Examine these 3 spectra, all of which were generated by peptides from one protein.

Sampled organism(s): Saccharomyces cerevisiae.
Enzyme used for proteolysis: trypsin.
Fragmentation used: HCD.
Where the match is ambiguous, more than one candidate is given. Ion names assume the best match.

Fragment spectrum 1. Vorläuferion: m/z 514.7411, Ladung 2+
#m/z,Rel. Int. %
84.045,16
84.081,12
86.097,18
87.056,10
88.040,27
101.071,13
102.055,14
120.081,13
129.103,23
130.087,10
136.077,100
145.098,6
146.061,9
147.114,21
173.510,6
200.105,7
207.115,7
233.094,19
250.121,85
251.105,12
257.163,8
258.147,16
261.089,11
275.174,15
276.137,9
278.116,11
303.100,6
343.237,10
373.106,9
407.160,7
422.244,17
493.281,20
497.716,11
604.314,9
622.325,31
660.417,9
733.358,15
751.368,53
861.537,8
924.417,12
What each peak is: 147.11 y1 +K, 275.17 y2 +Q, 422.24 y3 +F, 493.28 y4 +A, 622.33 y5 +E, 751.37 y6 +E, 278.12 b2 +NY, 407.16 b3 +E, 129.10 y1-18, 130.09 y1-17, 257.16 y2-18, 258.15 y2-17, 604.31 y5-18, 733.36 y6-18, 261.09 b2-17, 87.06 a1, 250.12 a2, 276.14 int FQ, 84.05 imm E-18, 84.08 imm K-17, 101.07 imm Q, 102.06 imm E, 120.08 imm F, 136.08 imm Y
Top hit: NYEEAFQK - firm, 99%

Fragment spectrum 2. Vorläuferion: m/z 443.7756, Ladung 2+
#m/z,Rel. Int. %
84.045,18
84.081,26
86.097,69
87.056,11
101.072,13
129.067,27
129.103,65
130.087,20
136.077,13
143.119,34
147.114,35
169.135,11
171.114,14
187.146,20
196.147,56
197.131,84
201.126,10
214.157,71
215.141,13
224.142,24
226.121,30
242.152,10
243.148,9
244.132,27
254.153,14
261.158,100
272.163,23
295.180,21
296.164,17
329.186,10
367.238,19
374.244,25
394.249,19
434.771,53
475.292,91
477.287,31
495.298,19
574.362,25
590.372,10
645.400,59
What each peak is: 147.11 y1 +K, 261.16 y2 +N, 374.24 y3 +I, 475.29 y4 +T, 574.36 y5 +V, 645.40 y6 +A, 242.15 b2 +QI, 129.10 y1-18, 130.09 y1-17, 243.15 y2-18, 244.13 y2-17, 224.14 b2-18, 295.18 b3-18, 296.16 b3-17, 394.25 b4-18, 495.30 b5-18, 101.07 a1, 214.16 a2, 434.77 precursor-18^2+, 143.12 int AV-28, 171.11 int AV, 187.15 int TI-28, 197.13 int TI-18, 201.13 int VT, 215.14 int TI, 254.15 int AVT-18, 272.16 int AVT, 329.19 int TIN, 84.05 imm Q-17, 84.08 imm K-17, 86.10 imm L/I, 87.06 imm N
Top hit: QIAVTINK - firm, 99%

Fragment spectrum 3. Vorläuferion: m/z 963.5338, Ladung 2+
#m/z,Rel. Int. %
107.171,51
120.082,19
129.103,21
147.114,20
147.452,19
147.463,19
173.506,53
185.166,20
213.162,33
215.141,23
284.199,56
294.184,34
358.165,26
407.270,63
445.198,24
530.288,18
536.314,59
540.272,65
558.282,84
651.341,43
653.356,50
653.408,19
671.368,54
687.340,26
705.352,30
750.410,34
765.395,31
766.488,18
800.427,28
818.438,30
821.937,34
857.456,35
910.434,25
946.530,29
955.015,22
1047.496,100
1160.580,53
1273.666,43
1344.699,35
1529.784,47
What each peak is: 910.43 y7, 1047.50 y8 +H, 1160.58 y9 +I, 1273.67 y10 +L, 1344.70 y11 +A, 1529.78 y13 +GQ, 765.40 y13^2+, 821.94 y14^2+ +I, 857.46 y15^2+ +A, 213.16 b2 +VL, 284.20 b3 +A, 653.41 b7, 766.49 b8 +L, 185.17 a2, 955.02 precursor-17^2+
Top hit: VLAIGQALIHENYTVER - firm, 99%

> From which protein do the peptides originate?
Carbamoyl phosphate synthase arginine-specific large chain (CPA2, P03965).

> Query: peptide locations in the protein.
NYEEAFQK (407-414), VLAIGQALIHENYTVER (448-464), QIAVTINK (515-522).

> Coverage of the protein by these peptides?
3% of the sequence (33 out of 1118 residues).